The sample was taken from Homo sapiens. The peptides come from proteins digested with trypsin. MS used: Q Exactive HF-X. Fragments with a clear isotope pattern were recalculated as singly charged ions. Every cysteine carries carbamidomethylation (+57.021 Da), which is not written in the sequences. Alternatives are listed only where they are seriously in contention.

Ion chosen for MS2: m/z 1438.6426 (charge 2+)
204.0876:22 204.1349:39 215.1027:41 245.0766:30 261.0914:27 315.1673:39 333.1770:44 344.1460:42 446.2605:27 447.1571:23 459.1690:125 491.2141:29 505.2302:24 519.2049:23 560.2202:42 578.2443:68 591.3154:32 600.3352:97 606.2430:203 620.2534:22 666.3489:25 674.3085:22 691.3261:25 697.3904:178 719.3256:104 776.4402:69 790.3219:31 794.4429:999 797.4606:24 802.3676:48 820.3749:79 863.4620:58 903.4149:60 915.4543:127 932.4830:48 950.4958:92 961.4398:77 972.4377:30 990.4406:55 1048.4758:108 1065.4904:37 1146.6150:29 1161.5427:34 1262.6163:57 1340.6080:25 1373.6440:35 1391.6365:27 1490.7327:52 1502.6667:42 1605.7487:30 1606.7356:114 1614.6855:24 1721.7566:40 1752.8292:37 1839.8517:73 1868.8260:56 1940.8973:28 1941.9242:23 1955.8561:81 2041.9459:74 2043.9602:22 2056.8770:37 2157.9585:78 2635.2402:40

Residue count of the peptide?
A total of 26 residues.

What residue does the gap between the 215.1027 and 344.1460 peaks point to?
The residue mass of glutamate (E) is 129.0426, which matches the gap of 129.0433.

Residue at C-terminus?
Lysine [K].

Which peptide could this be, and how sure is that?
DVEDFITTSFDSQETLSS(+79.97)PPPGLEGK (99%)

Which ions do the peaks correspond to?
204.1349 -> y2, 333.1770 -> y3, 446.2605 -> y4, 600.3352 -> y6, 697.3904 -> y7, 794.4429 -> y8, 961.4398 -> y9, 1048.4758 -> y10, 1161.5427 -> y11, 1262.6163 -> y12, 1391.6365 -> y13, 1606.7356 -> y15, 1721.7566 -> y16, 1868.8260 -> y17, 1955.8561 -> y18, 2056.8770 -> y19, 2157.9585 -> y20, 215.1027 -> b2, 344.1460 -> b3, 459.1690 -> b4, 606.2430 -> b5, 719.3256 -> b6, 820.3749 -> b7, 1614.6855 -> b14, 315.1673 -> y3-H2O, 776.4402 -> y8-H2O, 863.4620 -> y9-H3PO4, 950.4958 -> y10-H3PO4, 1373.6440 -> y13-H2O, 1502.6667 -> y14-NH3, 802.3676 -> b7-H2O, 903.4149 -> b8-H2O, 990.4406 -> b9-H2O, 578.2443 -> a5, 691.3261 -> a6, 245.0766 -> int ED, 491.2141 -> int VEDF, 505.2302 -> int EDFI, 591.3154 -> int PPPGLE

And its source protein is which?
Pericentrin (PCNT, O95613), residues 2310 to 2335.

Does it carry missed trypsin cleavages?
It has none.

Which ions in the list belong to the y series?
y2, y3, y4, y6, y7, y8, y9, y10, y11, y12, y13, y15, y16, y17, y18, y19 and y20.